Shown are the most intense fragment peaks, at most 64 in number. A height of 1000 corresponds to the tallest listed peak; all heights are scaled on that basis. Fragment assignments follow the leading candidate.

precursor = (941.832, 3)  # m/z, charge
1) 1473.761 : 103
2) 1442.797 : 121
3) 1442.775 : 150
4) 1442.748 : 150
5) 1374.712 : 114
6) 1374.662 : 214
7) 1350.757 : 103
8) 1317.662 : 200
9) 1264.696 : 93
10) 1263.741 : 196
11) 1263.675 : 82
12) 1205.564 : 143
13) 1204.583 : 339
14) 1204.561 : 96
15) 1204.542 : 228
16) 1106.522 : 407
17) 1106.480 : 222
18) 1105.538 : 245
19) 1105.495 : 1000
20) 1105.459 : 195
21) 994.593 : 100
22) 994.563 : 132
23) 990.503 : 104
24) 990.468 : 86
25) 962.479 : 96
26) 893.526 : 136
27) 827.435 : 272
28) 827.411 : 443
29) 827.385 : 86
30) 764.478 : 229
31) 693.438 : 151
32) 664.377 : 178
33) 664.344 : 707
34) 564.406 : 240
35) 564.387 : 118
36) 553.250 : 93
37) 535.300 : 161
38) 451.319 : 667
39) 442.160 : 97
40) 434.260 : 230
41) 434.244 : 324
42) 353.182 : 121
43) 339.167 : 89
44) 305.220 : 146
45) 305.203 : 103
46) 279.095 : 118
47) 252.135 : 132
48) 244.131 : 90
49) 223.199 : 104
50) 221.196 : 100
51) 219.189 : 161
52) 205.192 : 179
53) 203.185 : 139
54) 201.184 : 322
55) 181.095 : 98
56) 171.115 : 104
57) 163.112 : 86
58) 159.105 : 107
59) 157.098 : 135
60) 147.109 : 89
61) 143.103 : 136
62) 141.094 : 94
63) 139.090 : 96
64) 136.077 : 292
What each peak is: 451.319 -> y1 +K[iTRAQ8plex]; 564.406 -> y2 +I; 693.438 -> y3 +E; 764.478 -> y4 +A; 893.526 -> y5 +E; 994.563 -> y6 +T; 1350.757 -> y10; 434.260 -> b1 +[iTRAQ8plex]-E; 535.300 -> b2 +T; 664.344 -> b3 +E; 827.411 -> b4 +Y; 990.468 -> b5 +Y; 1105.495 -> b6 +D; 1204.561 -> b7 +V; 1317.662 -> b8 +L; 1374.662 -> b9 +G; 1473.761 -> b10 +V; 962.479 -> a5; 157.098 -> internal GV; 244.131 -> internal GVS; 279.095 -> internal YD; 442.160 -> internal YYD; 136.077 -> Imm-Y; 1205.564 -> b7 13C
Rank 1: [iTRAQ8plex]-ETEYYDVLGVSPTATEAEIK[iTRAQ8plex] - 0.99
Formula: C112[13C]14H199N27[15N]2O43; Theoretical neutral mass: 2822.4687 Da; Precursor neutral mass: 2822.474 Da; Order not shown by the fragments: S11-A14

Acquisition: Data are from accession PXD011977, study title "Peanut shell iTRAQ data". Species sampled: Arachis hypogaea. Sample details: run type: fraction series; material: shell; extract: high-pH reversed-phase peptide fraction; itraq channels: mixed treatment conditions. The protein sample was treated with trypsin for digestion. Data were collected on TripleTOF 5600.